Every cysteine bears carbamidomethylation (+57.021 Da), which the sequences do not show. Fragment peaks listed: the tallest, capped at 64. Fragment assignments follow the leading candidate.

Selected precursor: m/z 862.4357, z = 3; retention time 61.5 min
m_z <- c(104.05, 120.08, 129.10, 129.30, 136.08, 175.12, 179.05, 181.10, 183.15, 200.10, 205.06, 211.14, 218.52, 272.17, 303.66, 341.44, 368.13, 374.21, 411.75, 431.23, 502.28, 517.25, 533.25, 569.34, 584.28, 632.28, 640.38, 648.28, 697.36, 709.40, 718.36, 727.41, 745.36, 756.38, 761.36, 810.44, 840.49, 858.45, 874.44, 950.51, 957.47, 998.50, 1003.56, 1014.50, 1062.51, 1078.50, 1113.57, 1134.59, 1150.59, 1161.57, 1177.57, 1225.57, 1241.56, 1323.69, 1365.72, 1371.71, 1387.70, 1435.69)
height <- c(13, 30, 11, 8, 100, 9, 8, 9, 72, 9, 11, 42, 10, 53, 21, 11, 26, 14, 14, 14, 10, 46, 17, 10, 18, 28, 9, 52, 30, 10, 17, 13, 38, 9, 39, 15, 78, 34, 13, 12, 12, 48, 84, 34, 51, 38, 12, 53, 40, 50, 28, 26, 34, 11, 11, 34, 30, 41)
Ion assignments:
175.12,y1 +R
272.17,y2 +P
533.25,y4 +NM[Oxidation]
648.28,y5 +D
761.36,y6 +L
874.44,y7 +L
1062.51,y9 +GM
1225.57,y10 +Y
1435.69,y12 +PL
718.36,y12(2+)
569.34,b5
640.38,b6 +A
727.41,b7 +S
840.49,b8 +L
1003.56,b9 +Y
502.28,b9(2+)
1150.59,b10 +M[Oxidation]
584.28,y5-CH4SO
697.36,y6-CH4SO
998.50,y9-CH4SO
1161.57,y10-CH4SO
1371.71,y12-CH4SO
120.08,b2-H2O(2+)
709.40,b7-H2O
411.75,b8-H2O(2+)
183.15,internal PL-CO
200.10,internal QA
211.14,internal PL
374.21,internal PLY
431.23,internal PLYG
104.05,imm M
136.08,imm Y
Hits:
  KQAQIASLYM[Oxidation]PLYGMLLDNM[Oxidation]PR - 50%
  KQAQIASLYM[Oxidation]PLYGM[Oxidation]LLDNMPR - 45%
Protein: Dedicator of cytokinesis protein 10 (DOCK10, Q96BY6) | Organism: Homo sapiens | Neutral mass: 2584.285 Da

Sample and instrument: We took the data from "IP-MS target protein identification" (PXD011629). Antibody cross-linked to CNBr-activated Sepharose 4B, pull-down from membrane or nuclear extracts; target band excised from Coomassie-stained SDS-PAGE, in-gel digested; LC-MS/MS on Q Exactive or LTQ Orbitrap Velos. Experimental condition: material: SDS-PAGE gel band of immunoprecipitate; treatment: immunoprecipitation with monoclonal antibody; extract: antibody pull-down, in-gel digest. Proteolysis was carried out with trypsin. The technique used to fragment the peptides was HCD.